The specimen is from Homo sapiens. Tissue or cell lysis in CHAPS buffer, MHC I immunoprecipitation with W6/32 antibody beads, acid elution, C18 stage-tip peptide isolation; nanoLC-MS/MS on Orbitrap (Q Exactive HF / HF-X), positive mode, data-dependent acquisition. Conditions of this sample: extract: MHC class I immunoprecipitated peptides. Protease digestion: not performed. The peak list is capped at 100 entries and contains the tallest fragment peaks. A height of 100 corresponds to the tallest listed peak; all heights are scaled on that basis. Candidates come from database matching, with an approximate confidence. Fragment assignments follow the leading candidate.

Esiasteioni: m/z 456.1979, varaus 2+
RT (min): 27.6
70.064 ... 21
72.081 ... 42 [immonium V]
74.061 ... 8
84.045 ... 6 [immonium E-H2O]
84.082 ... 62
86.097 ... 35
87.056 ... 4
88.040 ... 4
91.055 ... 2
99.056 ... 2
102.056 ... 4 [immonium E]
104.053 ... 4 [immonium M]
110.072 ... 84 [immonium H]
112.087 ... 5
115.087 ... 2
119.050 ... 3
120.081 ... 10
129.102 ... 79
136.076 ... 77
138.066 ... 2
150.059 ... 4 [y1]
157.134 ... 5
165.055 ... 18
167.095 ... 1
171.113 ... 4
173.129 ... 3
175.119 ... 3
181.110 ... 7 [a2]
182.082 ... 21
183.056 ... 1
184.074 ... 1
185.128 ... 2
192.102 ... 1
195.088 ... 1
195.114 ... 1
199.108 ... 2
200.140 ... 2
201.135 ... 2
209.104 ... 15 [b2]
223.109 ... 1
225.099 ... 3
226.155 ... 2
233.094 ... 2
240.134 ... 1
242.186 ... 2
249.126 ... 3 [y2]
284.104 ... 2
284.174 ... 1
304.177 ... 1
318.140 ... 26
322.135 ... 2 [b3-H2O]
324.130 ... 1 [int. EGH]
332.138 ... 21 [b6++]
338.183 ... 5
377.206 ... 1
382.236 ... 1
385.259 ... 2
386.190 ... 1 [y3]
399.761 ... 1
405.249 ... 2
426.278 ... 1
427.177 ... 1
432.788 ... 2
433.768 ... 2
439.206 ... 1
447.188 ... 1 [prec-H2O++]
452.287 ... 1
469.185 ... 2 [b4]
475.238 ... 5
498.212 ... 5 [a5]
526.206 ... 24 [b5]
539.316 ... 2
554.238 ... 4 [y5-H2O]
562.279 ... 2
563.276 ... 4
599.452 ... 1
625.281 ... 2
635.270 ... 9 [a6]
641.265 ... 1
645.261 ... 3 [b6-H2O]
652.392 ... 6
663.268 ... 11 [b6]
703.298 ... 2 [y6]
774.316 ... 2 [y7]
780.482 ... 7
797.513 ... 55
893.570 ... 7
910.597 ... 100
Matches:
1. HAMEGHVM | 99%
Elemental formula: C37H58N12O11S2
Precursor mass error: +2.5 ppm
Intensity explained: 29%
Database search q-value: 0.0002
Protein's organism: Homo sapiens
Measured neutral mass: 910.381 Da